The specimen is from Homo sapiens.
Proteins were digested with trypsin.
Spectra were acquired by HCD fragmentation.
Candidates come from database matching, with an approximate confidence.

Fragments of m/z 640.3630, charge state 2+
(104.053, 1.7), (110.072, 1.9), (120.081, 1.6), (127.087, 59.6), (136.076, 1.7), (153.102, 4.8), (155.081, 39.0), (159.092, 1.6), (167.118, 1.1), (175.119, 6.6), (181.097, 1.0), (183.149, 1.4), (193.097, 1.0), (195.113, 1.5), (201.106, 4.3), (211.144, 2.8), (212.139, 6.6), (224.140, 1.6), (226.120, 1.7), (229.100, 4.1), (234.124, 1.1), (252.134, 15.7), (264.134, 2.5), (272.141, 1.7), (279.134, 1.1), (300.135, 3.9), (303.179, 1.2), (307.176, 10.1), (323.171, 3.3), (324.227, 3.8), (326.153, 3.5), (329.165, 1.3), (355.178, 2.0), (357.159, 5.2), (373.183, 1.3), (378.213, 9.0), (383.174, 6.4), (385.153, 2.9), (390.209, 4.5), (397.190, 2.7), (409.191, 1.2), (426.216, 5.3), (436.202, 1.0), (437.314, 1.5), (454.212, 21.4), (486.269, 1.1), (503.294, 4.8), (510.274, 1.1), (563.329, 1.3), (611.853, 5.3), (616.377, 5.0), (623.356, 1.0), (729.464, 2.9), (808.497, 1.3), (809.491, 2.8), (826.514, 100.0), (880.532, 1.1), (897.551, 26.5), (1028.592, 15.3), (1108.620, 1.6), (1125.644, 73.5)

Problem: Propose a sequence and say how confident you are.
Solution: {"GPPMAPIIISQR": 0.99}

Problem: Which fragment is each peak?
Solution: 104.053 is Imm-M, 127.087 is a2, 155.081 is b2, 167.118 is int PP-CO, 175.119 is y1, 183.149 is int PI-CO, 195.113 is int PP, 201.106 is int PM-CO, 211.144 is int PI, 224.140 is a3, 229.100 is int PM, 234.124 is b3-H2O, 252.134 is b3, 300.135 is int PMA, 303.179 is y2, 324.227 is int PII, 326.153 is int PPM, 355.178 is a4, 373.183 is y3-NH3, 383.174 is b4, 390.209 is y3, 397.190 is int PPMA, 426.216 is a5, 436.202 is b5-H2O, 437.314 is int PIII, 454.212 is b5, 486.269 is y4-NH3, 503.294 is y4, 510.274 is int PMAPI, 563.329 is y10++, 611.853 is y11++, 616.377 is y5, 623.356 is int PMAPII, 729.464 is y6, 808.497 is y7-H2O, 809.491 is y7-NH3, 826.514 is y7, 880.532 is y8-NH3, 897.551 is y8, 1028.592 is y9, 1108.620 is y10-NH3, 1125.644 is y10

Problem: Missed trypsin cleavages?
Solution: No, none.